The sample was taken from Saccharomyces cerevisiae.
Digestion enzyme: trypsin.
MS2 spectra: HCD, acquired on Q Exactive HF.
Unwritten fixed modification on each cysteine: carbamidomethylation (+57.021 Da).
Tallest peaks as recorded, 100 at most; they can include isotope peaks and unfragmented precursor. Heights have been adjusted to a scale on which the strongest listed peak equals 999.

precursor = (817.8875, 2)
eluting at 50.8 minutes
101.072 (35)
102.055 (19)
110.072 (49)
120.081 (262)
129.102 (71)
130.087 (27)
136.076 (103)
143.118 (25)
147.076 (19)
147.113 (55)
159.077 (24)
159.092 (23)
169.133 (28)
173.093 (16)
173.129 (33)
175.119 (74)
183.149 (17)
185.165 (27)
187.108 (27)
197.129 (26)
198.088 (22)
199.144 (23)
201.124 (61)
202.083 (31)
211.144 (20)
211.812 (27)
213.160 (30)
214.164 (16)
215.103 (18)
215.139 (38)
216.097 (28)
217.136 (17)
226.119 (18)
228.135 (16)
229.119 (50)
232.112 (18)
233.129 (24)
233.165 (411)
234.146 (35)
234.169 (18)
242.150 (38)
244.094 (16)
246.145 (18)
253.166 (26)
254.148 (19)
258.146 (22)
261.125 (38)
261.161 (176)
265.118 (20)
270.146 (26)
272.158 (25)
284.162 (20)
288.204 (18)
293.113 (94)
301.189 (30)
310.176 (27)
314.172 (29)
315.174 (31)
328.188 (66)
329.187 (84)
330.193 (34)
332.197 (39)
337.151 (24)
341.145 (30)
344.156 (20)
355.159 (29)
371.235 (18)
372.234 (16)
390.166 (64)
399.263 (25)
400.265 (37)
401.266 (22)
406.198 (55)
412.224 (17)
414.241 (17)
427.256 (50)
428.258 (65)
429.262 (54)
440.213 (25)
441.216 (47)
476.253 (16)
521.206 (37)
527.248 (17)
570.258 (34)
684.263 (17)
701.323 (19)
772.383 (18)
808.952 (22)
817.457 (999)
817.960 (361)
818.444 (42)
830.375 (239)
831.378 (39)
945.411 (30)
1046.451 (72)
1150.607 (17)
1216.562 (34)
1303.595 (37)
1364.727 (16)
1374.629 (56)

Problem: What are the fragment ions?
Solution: 147.113 = y1+ +K; 310.176 = y2+ +Y; 441.216 = y3+ +M; 570.258 = y4+ +E; 830.375 = y6+ +PY; 945.411 = y7+ +D; 1046.451 = y8+ +T; 1216.562 = y10+ +GI; 1303.595 = y11+ +S; 1374.629 = y12+ +A; 261.161 = b2+ +FI; 332.197 = b3+ +A; 476.253 = b5+ +SG; 129.102 = y1-H2O+; 130.087 = y1-NH3+; 233.165 = a2+; 159.077 = int. AS; 197.129 = int. IT-H2O; 198.088 = int. ASG-H2O; 215.139 = int. IT; 216.097 = int. ASG; 233.129 = int. PY-CO; 258.146 = int. SGI; 261.125 = int. PY; 265.118 = int. YE-CO; 293.113 = int. YE; 390.166 = int. PYE; 521.206 = int. PYEM; 102.055 = immonium E; 120.081 = immonium F; 136.076 = immonium Y; 234.169 = a2+ isotope; 831.378 = y6+ isotope

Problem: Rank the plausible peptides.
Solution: FIASGITDPYEMYK (0.90)

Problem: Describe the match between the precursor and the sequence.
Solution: Taking 817.8922 as the calculated m/z, the error equals -5.7 ppm.

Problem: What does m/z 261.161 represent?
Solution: m/z 261.161 is identified as b2+, representing the first 2 residues (FI), charge 1+.

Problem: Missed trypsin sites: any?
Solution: It has none.